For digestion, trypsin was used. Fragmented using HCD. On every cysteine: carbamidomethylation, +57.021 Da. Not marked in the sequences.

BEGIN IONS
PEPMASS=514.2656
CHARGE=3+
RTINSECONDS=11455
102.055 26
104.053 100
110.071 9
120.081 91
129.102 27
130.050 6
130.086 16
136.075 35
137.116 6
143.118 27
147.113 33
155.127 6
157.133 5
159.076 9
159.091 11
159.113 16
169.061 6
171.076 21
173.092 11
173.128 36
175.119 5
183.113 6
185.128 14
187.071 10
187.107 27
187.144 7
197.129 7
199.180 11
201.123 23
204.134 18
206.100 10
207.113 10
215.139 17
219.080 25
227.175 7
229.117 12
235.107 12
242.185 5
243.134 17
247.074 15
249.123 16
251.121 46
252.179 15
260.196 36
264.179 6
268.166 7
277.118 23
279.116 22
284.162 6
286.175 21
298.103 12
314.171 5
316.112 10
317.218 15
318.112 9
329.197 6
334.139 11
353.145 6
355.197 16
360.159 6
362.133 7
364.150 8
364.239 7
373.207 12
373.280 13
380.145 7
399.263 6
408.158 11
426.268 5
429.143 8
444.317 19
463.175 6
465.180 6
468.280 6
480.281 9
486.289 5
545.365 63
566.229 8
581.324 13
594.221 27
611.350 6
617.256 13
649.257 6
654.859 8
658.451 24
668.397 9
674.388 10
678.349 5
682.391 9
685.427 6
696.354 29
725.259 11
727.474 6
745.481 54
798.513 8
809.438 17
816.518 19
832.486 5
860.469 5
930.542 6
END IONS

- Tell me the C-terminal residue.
  K, lysine.

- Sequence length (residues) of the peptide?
  14 residues.

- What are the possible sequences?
  1. MFEGEMASLTAILK (confidence 0.99)

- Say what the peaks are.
  102.055 [imm. E], 104.053 [imm. M], 120.081 [imm. F], 129.102 [y1-H2O], 130.086 [y1-NH3], 147.113 [y1], 157.133 [internal-AI-CO], 159.076 [internal-AS], 169.061 [internal-EG-H2O], 173.092 [internal-TA], 173.128 [internal-SL-CO], 183.113 [internal-SL-H2O], 185.128 [internal-AI], 187.071 [internal-EG], 187.144 [y3++], 197.129 [internal-LT-H2O], 199.180 [internal-IL-CO], 201.123 [internal-SL], 215.139 [internal-LT], 227.175 [internal-IL], 242.185 [y2-H2O], 249.123 [internal-FE-CO], 251.121 [a2], 260.196 [y2], 264.179 [y5-H2O++], 268.166 [internal-LTA-H2O], 277.118 [internal-FE], 279.116 [b2], 286.175 [internal-LTA], 298.103 [internal-EGE-H2O], 316.112 [internal-EGE], 318.112 [internal-GEM], 334.139 [internal-FEG], 364.239 [y7-H2O++], 373.207 [internal-ASLT], 373.280 [y3], 399.263 [internal-LTAI], 408.158 [b3], 444.317 [y4], 465.180 [b4], 545.365 [y5], 566.229 [a5], 594.221 [b5], 658.451 [y6], 725.259 [b6], 727.474 [y7-H2O], 745.481 [y7], 798.513 [y8-H2O], 816.518 [y8]